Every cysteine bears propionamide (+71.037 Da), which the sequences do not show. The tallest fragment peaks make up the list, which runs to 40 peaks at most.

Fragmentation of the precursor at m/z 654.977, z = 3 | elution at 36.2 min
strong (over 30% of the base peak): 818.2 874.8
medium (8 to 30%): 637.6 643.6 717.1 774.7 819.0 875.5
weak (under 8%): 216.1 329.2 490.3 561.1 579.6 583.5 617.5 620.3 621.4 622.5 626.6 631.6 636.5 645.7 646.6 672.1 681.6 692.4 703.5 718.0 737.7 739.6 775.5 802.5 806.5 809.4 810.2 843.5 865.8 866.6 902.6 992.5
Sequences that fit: {"SQLSDAQLKGENAMEEGR": "99%"}
Modified residues: none
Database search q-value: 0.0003
Measured neutral mass: 1961.909 Da
Residues the ladder does not order: S1-Q2, A6-Q7, G10-E11, E15-R18
Assigned peaks:
216.1  b2
329.2  b3
490.3  y4
561.1  y10++
579.6  b11++
617.5  y11++
621.4  y5
622.5  y5 M+1
636.5  b12++
672.1  b13++
692.4  y6
717.1  y13++
774.7  y14++
806.5  y7
818.2  y15++
843.5  b8
874.8  y16++
992.5  y9

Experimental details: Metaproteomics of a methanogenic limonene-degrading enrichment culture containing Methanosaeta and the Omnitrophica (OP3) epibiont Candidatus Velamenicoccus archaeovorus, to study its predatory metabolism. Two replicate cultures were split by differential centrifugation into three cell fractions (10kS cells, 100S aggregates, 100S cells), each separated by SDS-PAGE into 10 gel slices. Conditions of this sample: run type: fraction series; organism: Methanosaeta and Candidatus Velamenicoccus archaeovorus (enrichment culture); material: cells; medium: methanogenic medium with limonene as carbon source; extract: 10 000 S pellet (10kS cells); fraction: gel slice 10. The enzyme used for digestion was trypsin. Measured on LTQ Orbitrap Velos (CID). The fragment scans are low resolution (about ±0.5 m/z).